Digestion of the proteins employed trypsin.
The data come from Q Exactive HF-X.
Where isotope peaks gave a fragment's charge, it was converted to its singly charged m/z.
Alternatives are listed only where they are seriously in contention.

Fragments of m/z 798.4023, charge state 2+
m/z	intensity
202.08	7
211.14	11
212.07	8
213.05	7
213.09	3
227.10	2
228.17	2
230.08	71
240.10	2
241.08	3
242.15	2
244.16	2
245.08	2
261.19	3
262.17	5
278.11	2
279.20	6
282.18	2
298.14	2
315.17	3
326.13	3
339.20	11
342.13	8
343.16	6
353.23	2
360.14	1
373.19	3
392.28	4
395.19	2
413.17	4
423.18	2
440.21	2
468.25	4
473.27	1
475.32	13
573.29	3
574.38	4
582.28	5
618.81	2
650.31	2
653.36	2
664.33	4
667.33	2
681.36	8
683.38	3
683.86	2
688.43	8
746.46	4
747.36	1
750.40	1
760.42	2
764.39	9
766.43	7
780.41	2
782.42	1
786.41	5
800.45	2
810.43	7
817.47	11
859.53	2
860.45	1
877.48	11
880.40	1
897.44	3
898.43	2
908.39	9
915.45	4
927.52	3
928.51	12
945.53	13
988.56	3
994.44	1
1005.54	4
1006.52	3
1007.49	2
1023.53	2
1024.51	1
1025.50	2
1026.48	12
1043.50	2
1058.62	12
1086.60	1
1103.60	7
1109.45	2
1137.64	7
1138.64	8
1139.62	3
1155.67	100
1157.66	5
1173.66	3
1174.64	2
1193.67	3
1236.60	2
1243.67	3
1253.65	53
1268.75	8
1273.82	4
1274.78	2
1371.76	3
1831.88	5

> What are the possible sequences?
DNLPLQENVT[+79.9663]IQK[+4.0251] (confident, 99%)

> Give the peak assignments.
202.08 -> a2, 211.14 -> int(LP), 212.07 -> b2-H2O, 213.05 -> b2-NH3, 230.08 -> b2, 242.15 -> int(LQ), 261.19 -> y2-H2O, 262.17 -> y2-NH3, 279.20 -> y2, 315.17 -> a3, 326.13 -> b3-NH3, 339.20 -> int(PLQ), 343.16 -> b3, 392.28 -> y3, 423.18 -> b4-NH3, 440.21 -> b4, 468.25 -> int(PLQE), 473.27 -> y8-H3PO4++, 475.32 -> y4-H3PO4, 573.29 -> y4, 574.38 -> y5-H3PO4, 618.81 -> y10-NH3++, 664.33 -> b6-NH3, 681.36 -> b6, 683.86 -> y11++, 688.43 -> y6-H3PO4, 786.41 -> y6, 817.47 -> y7-H3PO4, 897.44 -> y7-H2O, 898.43 -> y7-NH3, 915.45 -> y7, 945.53 -> y8-H3PO4, 1023.53 -> b9, 1025.50 -> y8-H2O, 1026.48 -> y8-NH3, 1043.50 -> y8, 1058.62 -> y9-H3PO4, 1155.67 -> y10-H3PO4, 1236.60 -> y10-NH3, 1253.65 -> y10, 1268.75 -> y11-H3PO4

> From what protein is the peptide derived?
Kinesin-like protein KIF2C (KIF2C, Q99661), residues 78 to 90.

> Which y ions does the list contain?
y2, y3, y4, y6, y7, y8, y10 and y11.